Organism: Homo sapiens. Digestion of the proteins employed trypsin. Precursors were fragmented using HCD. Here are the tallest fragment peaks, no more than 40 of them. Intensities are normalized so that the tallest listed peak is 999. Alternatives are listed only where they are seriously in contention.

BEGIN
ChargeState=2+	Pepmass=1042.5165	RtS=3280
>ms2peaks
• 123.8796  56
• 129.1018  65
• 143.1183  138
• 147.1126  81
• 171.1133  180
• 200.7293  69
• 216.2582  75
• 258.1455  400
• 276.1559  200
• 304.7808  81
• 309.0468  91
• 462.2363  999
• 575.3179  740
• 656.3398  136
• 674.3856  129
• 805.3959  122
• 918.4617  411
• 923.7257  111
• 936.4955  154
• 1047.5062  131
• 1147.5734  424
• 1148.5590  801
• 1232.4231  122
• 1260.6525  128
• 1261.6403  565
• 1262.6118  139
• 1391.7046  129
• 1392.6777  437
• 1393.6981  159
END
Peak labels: 129.1018 (y1-18) | 143.1183 (a2) | 147.1126 (y1) | 171.1133 (b2) | 258.1455 (y2-18) | 276.1559 (y2) | 462.2363 (y3) | 575.3179 (y4) | 674.3856 (y5) | 805.3959 (b8-18) | 918.4617 (y7) | 936.4955 (b9) | 1047.5062 (y8) | 1148.5590 (y9) | 1261.6403 (y10) | 1392.6777 (y11)
Suggested sequence: AVIGSTYMLTQ[Deamidated]DEVLWEK (99%)
Modified residues: deamidation on Q11; Molecular formula: C94H146N20O31S; Calculated monoisotopic mass: 2083.0184 Da; Mass error: +0.0 ppm; Order taken from the database: A1-V2, I3-Y7, D12-E13